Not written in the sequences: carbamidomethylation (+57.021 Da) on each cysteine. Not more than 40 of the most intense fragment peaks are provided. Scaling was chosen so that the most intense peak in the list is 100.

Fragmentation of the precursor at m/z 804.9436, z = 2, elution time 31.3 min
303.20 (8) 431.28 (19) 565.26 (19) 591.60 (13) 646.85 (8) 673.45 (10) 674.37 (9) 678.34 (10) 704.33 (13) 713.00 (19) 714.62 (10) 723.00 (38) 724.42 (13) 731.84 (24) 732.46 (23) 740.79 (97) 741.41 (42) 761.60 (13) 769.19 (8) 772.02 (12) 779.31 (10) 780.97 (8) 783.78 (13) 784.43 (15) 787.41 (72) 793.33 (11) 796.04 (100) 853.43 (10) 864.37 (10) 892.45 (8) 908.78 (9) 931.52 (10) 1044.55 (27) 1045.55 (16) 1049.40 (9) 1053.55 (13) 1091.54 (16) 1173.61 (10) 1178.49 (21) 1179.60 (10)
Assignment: ALNHEIEELEKRK (very strong, 99%)
PTMs: none
Molecular formula: C69H117N21O23
Calculated mass: 1607.8631 Da
Share of listed intensity explained: 45%
Backbone bonds with an ion: 9 of 12
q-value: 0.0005
Protein: Structural maintenance of chromosomes protein 2 (SMC2, O95347)
Location: 276-288
Species: Homo sapiens
Precursor neutral mass: 1607.873 Da
Stretches of unproven order: A1-L2, N3-H4
Fragment assignments: precursor-H2O^2+ (796.04) | b12-H2O^2+ (723.00) | y8 (1044.55) | b12^2+ (731.84) | b10 (1178.49) | b5 (565.26) | y3 (431.28) | y11^2+ (713.00) | y8 isotope (1045.55) | y6-H2O (784.43) | y7 (931.52) | y9 (1173.61) | y5 (673.45) | b6 (678.34) | b10 isotope (1179.60) | b9 (1049.40) | y2 (303.20)

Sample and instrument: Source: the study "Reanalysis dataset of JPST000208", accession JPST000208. Material from Homo sapiens was analysed. Experimental condition: material: cultured cells; health: colorectal cancer; mixed cell lines: SW480 (non-metastatic) and SW620 (metastatic). Digestion: trypsin. The peptides were measured on LTQ Orbitrap Velos. Fragment masses are of low resolution, good to about 0.5 m/z.